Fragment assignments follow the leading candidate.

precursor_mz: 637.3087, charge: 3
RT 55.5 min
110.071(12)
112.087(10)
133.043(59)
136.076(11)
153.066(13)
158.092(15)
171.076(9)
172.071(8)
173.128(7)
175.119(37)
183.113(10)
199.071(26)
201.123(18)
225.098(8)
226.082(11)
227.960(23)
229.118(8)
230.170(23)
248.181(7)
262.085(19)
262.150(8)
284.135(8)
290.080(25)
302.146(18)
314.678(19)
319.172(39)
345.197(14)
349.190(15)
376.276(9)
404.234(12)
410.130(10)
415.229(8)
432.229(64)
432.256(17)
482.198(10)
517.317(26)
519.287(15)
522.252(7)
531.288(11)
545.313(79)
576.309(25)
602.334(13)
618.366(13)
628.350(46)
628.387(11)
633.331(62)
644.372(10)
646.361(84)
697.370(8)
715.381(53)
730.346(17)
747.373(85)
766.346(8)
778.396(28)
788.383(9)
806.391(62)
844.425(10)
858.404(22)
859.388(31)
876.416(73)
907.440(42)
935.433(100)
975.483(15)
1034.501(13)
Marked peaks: [(112.087, "imm. R-NH3"), (133.043, "imm. C(cam)"), (158.092, "y(1)-NH3+"), (172.071, "internal NG"), (173.128, "internal SL-CO"), (175.119, "y(1)+"), (183.113, "internal SL-H2O"), (201.123, "internal SL"), (229.118, "internal EV"), (230.170, "tag ion"), (262.085, "internal TC(cam)"), (262.150, "y(2)+"), (290.080, "internal C(cam)E"), (302.146, "y(3)-NH3+"), (319.172, "y(3)+"), (345.197, "b(1)+"), (404.234, "a(2)+"), (415.229, "y(4)-NH3+"), (432.229, "b(2)+"), (432.256, "y(4)+"), (517.317, "a(3)+"), (519.287, "y(5)+"), (545.313, "b(3)+"), (576.309, "y(6)+"), (618.366, "a(4)+"), (628.350, "b(4)-H2O+"), (633.331, "y(7)+"), (646.361, "b(4)+"), (730.346, "y(8)-NH3+"), (747.373, "y(8)+"), (778.396, "a(5)+"), (788.383, "b(5)-H2O+"), (806.391, "b(5)+"), (858.404, "y(9)-H2O+"), (859.388, "y(9)-NH3+"), (876.416, "y(9)+"), (907.440, "a(6)+"), (935.433, "b(6)+"), (975.483, "y(10)+"), (1034.501, "b(7)+")]
Candidate peptides:
1. (tmt)-DSLTC(cam)EVENGGSLGSR (99%)
Modifications: a TMT 6/10/11-plex tag on the N-terminus and carbamidomethylation on C5
Molecular formula: C73[13C]4H129N22[15N]O31S
Monoisotopic mass: 1908.9050 Da
Explained intensity: 80%
Backbone bonds with an ion: 15 of 15
Protein match: Pyruvate kinase (Pyk, O62619)
Position in protein: 194-209
Organism: Drosophila melanogaster
Order not fixed by the main ion series: none

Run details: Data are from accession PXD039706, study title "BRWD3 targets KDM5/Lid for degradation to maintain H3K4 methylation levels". The analysed material came from Drosophila melanogaster. Sample details: material: embryos; time: 18-24 h after egg laying; extract: anti-HA immunoprecipitation; mixed conditions: BRWD3-HA IP and Oregon-R control IP, 3 replicates each. Peptides were produced with trypsin as the protease. Tandem mass spectra were obtained on Orbitrap Fusion by means of HCD fragmentation.